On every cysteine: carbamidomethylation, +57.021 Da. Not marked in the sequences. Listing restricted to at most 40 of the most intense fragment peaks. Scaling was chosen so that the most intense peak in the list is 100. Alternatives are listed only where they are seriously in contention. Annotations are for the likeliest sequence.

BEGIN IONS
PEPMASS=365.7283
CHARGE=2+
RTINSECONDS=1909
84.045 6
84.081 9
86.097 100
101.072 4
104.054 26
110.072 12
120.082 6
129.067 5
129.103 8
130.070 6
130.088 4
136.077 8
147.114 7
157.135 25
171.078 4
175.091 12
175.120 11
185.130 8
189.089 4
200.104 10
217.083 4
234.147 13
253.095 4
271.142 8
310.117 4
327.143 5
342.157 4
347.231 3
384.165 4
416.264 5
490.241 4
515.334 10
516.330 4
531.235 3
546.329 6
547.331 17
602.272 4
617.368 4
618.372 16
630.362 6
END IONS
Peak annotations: 86.097 -> L/I immonium, 157.135 -> a2, 234.147 -> y2, 200.104 -> int AGA, 84.081 -> K-NH3 immonium, 129.103 -> y1-H2O, 271.142 -> int AGAA, 185.130 -> b2, 147.114 -> y1, 546.329 -> y6, 129.067 -> int AG, 130.088 -> y1-NH3, 617.368 -> y7, 101.072 -> int AG-CO, 347.231 -> y3
Best hit: LAGAAISK
How sure: almost certain, 99%
Runners-up: none found
Modifications: none
Molecular formula: C32H59N9O10
Explained intensity: 53%
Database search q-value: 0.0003
From protein: B3/B4 tRNA-binding domain-containing protein (A0A8R1WIQ6)
Taxon: Bombyx mori
Observed mass: 729.442 Da
Order not shown by the fragments: G3-A5

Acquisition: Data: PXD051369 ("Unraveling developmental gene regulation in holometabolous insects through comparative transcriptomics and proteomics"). The material is from Bombyx mori. Enzyme: trypsin. Tandem mass spectra were obtained on Orbitrap Exploris 480 by means of HCD fragmentation.